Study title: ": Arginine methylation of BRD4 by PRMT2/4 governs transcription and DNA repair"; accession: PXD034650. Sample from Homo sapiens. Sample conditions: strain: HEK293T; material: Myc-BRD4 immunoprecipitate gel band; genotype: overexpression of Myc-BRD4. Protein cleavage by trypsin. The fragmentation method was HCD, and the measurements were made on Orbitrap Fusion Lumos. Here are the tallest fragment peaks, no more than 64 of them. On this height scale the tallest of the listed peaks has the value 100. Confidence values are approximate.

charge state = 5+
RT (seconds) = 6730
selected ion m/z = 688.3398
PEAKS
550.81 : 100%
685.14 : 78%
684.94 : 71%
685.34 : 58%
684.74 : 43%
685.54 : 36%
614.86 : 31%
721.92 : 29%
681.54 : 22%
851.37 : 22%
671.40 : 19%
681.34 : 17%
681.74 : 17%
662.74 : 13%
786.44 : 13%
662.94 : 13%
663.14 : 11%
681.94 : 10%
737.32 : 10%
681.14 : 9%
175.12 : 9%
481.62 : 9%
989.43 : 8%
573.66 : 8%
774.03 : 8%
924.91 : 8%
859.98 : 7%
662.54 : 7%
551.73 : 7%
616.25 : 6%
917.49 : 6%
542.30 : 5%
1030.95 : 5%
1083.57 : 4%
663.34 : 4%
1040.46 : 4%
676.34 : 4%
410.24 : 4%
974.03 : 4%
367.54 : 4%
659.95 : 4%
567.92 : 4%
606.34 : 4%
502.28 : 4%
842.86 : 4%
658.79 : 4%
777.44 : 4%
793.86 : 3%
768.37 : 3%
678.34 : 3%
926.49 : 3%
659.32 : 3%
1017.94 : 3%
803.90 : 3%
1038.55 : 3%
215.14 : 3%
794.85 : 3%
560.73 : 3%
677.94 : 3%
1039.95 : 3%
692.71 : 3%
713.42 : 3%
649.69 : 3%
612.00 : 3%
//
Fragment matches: 175.12 is y1, 502.28 is y8^2, 550.81 is y9^2, 367.54 is y9^3, 614.86 is y10^2, 410.24 is y10^3, 671.40 is y11^2, 721.92 is y12^2, 481.62 is y12^3, 786.44 is y13^2, 859.98 is y14^2, 573.66 is y14^3, 917.49 is y15^2, 612.00 is y15^3, 974.03 is y16^2, 649.69 is y16^3, 1038.55 is y17^2, 692.71 is y17^3, 560.73 is b10^2, 542.30 is y9-17^2, 606.34 is y10-17^2, 777.44 is y13-18^2, 551.73 is b10-18^2, 616.25 is b11-18^2, 737.32 is b13-18^2, 793.86 is b14-18^2, 851.37 is b15-18^2, 924.91 is b16-18^2, 989.43 is b17-18^2, 1039.95 is b18-18^2, 684.74 is prec-18^5, 684.94 is prec-17^5, 215.14 is TL internal, 685.14 is prec-17^5 iso1, 685.34 is prec-17^5 iso2, 685.54 is prec-17^5 iso3, 1040.46 is b18-18^2 iso1
Match: EPSLKNSNPDEIEIDFETLKPSTLRELER + a calcium ion in place of two protons (+37.947 Da) (site open) 40%; alternatively other 60%
Observed mass: 3436.663 Da